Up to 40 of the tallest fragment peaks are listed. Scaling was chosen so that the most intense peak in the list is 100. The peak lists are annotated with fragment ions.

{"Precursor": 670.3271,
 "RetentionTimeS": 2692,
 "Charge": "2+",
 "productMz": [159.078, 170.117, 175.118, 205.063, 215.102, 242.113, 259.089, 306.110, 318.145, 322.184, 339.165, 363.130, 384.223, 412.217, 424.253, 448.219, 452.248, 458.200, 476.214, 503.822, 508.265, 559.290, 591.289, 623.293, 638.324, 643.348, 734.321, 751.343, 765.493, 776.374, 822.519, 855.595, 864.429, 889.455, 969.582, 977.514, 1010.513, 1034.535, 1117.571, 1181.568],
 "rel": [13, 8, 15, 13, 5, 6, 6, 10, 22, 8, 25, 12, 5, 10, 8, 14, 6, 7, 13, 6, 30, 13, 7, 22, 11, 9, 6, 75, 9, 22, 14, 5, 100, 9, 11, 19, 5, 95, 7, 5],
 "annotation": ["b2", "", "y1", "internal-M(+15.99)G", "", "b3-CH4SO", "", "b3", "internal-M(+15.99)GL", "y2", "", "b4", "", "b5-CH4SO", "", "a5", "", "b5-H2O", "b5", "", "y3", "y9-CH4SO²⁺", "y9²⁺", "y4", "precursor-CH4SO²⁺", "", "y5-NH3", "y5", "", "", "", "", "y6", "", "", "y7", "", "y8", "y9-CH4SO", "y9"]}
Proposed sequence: SAM(+15.99)GLIQDWFR [confident]
Modified residues: oxidation on M3; Mass error: +0.4 ppm; Intensity explained: 78%; Bond coverage: 9 of 10; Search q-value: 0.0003; Measured neutral mass: 1338.640 Da

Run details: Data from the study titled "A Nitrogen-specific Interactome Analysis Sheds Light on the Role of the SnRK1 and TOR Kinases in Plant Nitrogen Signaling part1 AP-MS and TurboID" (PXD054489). The sample under study is from Arabidopsis thaliana. AP-MS: IgG magnetic bead purification of GSrhino baits, on-bead Trypsin/Lys-C digest. PL-MS: TurboID biotinylation, streptavidin enrichment under denaturing conditions, on-bead digest plus acid elution. Nano-LC on 50 cm µPAC C18 column, Q Exactive DDA top5, positive mode. The sample: strain: PSB-D cell culture; material: cell suspension culture cells. Protease used: trypsin. Data were collected on Q Exactive.